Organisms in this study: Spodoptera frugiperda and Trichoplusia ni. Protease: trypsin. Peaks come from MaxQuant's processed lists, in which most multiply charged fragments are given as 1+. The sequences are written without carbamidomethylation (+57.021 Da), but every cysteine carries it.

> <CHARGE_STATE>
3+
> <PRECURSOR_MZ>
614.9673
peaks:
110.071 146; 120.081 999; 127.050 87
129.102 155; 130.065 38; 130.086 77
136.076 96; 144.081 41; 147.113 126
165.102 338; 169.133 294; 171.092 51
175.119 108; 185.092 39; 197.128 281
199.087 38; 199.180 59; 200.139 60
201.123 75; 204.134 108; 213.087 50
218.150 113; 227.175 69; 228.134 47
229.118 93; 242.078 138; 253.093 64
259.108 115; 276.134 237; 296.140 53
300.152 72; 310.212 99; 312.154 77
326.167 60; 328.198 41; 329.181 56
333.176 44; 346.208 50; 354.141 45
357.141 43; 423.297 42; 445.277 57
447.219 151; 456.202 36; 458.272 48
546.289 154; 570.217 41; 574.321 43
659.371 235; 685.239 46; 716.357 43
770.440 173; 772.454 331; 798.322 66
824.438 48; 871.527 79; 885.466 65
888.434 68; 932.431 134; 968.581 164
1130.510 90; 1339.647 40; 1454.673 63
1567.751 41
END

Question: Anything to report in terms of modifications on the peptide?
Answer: None to report.

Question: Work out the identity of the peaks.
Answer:
imm H	110.071
imm F	120.081
y_1-H2O+	129.102
y_1-NH3+	130.086
y_1+	147.113
y_2-H2O+	200.139
y_2-NH3+	201.123
y_2+	218.150
b_2-NH3+	259.108
b_2+	276.134
int. DPV	312.154
y_3-H2O+	328.198
y_3-NH3+	329.181
y_3+	346.208
int. THD	354.141
y_4+	445.277
y_5+	574.321
y_7+	770.440
y_8+	885.466
y_12+	1339.647
y_13+	1454.673
y_14+	1567.751

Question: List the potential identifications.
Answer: FQIDSETHDPVEVQAK
ID confidence: 99%

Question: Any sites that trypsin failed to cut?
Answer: Count: 0.

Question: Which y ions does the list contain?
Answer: y1, y2, y3, y4, y5, y7, y8, y12, y13 and y14.